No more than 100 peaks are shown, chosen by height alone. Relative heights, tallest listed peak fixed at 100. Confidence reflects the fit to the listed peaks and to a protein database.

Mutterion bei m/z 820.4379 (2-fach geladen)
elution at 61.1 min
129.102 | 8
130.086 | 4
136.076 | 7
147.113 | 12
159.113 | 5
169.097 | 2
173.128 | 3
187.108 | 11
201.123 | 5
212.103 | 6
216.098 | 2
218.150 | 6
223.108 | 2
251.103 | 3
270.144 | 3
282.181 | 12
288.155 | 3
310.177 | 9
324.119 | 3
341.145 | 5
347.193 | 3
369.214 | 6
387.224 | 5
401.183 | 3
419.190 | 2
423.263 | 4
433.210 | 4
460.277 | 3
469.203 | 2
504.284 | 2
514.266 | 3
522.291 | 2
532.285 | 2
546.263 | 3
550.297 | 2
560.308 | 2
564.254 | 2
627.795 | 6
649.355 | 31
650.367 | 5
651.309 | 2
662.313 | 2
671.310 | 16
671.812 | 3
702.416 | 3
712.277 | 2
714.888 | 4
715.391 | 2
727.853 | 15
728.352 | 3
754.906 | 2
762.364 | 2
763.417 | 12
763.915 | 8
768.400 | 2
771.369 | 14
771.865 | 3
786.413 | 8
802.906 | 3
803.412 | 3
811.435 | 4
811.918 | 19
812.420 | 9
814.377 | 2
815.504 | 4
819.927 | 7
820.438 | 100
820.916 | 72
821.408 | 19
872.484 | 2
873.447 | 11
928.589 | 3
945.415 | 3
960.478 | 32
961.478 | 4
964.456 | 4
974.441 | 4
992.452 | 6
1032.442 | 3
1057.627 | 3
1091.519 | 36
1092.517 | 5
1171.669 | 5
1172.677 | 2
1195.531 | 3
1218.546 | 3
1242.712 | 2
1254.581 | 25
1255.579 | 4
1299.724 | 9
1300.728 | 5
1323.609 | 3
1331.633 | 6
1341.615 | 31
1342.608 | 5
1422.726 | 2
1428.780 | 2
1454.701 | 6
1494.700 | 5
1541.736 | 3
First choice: NPEGANEIINKLEAK
ID confidence: secure, 99%
Error: +2.2 ppm
Intensity explained: 33%
Bonds covered: 13 of 14
Precursor neutral mass: 1638.861 Da
Residues whose order the peaks leave open: N10-K11
Assignments: [(129.102, "y1-H2O"), (130.086, "y1-NH3"), (147.113, "y1"), (201.123, "y2-NH3"), (212.103, "b2"), (218.150, "y2"), (324.119, "b3-NH3"), (341.145, "b3"), (347.193, "y3"), (460.277, "y4"), (469.203, "b5"), (650.367, "y12^2"), (702.416, "y6"), (714.888, "y13^2"), (715.391, "y13^2+i"), (754.906, "y14-NH3^2"), (763.417, "y14^2"), (763.915, "y14^2+i"), (811.435, "precursor-H2O^2"), (811.918, "precursor-NH3^2"), (812.420, "precursor-NH3^2+i"), (815.504, "y7"), (820.438, "precursor^2"), (928.589, "y8"), (1057.627, "y9"), (1171.669, "y10"), (1172.677, "y10+i"), (1242.712, "y11"), (1299.724, "y12"), (1300.728, "y12+i"), (1422.726, "b13"), (1428.780, "y13")]
Further peaks fit a co-eluting peptide: VSLSYMSSHPELYK (2+), giving b2 187.108, y2 310.177, b4 387.224, y3 423.263, y5 649.355, y6 786.413, y7 873.447, y8 960.478, b9 992.452, y9 1091.519, b11 1218.546, y10 1254.581, b12 1331.633, y11 1341.615, y12 1454.701, b13 1494.700, y13 1541.736

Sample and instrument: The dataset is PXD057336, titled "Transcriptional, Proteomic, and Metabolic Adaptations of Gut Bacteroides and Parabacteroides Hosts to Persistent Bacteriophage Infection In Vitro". Proteins were digested with trypsin. Mass spectrometer: Orbitrap Exploris 480. Fragmentation method: HCD.